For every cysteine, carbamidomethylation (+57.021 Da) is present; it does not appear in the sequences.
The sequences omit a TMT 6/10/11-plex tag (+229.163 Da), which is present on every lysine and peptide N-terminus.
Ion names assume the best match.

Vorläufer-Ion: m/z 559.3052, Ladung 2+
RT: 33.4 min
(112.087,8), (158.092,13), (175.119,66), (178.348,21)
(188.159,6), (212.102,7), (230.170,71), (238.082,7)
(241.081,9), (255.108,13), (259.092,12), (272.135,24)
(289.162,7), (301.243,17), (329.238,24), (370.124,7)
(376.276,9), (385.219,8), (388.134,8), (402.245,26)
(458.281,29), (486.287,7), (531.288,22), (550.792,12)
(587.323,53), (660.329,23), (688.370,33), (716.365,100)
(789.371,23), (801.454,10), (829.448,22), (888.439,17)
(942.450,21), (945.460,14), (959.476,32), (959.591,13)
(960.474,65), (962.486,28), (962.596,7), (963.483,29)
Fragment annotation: y1 175.119, y2 289.162, y3 402.245, y4 531.288, y5 660.329, y6 789.371, b1 329.238, b2 458.281, b3 587.323, b4 716.365, b5 829.448, y1-NH3 158.092, y2-NH3 272.135, y3-NH3 385.219, a1 301.243, a4 688.370, a5 801.454, prec-NH3 2+ 550.792, internal EE-H2O 241.081, internal EE 259.092, internal EEE-H2O 370.124, internal EEE 388.134, imm R-NH3 112.087, cleaved tag 230.170
Likeliest peptide: VEEELNR
How sure: 0.99
Mods: only the fixed ones
Formula: C44[13C]4H81N12[15N]O17
Theoretical neutral mass: 1116.5978 Da
Intensity explained: 68%
Cleavages seen: 6 of 6
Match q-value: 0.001
Measured neutral mass: 1116.596 Da
Residues whose order the peaks leave open: none

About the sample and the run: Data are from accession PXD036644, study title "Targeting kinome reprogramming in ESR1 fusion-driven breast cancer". Species in the dataset: Homo sapiens and Mus musculus. Sample conditions: material: patient-derived xenograft tumor; clinical group: ER-positive breast cancer; fraction: 05. Digestion protease: trypsin. Recorded with HCD fragmentation (instrument: LTQ Orbitrap).